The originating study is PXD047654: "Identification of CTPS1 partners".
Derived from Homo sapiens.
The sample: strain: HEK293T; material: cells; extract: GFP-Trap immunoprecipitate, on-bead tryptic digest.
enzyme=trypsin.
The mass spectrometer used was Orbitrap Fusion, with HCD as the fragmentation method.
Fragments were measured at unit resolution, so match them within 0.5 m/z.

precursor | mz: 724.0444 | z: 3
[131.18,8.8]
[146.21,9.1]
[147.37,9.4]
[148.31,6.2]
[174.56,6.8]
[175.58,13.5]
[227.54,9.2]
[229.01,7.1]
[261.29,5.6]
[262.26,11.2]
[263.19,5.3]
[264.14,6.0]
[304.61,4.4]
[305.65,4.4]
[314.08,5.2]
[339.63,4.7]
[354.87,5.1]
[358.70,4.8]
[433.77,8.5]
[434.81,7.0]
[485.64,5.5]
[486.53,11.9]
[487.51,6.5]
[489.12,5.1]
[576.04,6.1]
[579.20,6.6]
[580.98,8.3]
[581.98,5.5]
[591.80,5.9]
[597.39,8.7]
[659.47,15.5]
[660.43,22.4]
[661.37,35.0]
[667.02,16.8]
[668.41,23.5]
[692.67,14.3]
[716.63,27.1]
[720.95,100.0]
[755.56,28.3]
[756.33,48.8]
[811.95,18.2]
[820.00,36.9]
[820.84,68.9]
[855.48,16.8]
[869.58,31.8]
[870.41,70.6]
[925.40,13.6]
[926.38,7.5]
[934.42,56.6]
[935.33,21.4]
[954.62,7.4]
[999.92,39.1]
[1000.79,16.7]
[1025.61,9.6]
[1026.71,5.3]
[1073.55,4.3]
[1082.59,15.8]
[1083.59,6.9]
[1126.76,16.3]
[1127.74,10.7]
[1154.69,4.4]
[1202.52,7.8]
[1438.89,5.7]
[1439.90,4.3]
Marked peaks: 147.37 [y1], 1126.76 [y10], 1438.89 [y13], 755.56 [y14++], 820.00 [y15++], 869.58 [y16++], 934.42 [y17++], 999.92 [y18++], 667.02 [y18+++], 661.37 [b6], 597.39 [y5-NH3], 925.40 [y17-H2O++ or y17-NH3++], 1127.74 [y10 iso1], 1439.90 [y13 iso1]
Proposed sequence: TAMEVEAPSKPARTSEPQLK (90%)
PTMs: none | Formula: C92H156N26O32S | Matched intensity: 30% | Bond coverage: 8 of 19 | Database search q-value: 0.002 | Protein match: Uncharacterized protein C11orf98 (C11orf98, E9PRG8) | Order not shown by the fragments: T1-A2, P8-K10, P11-L19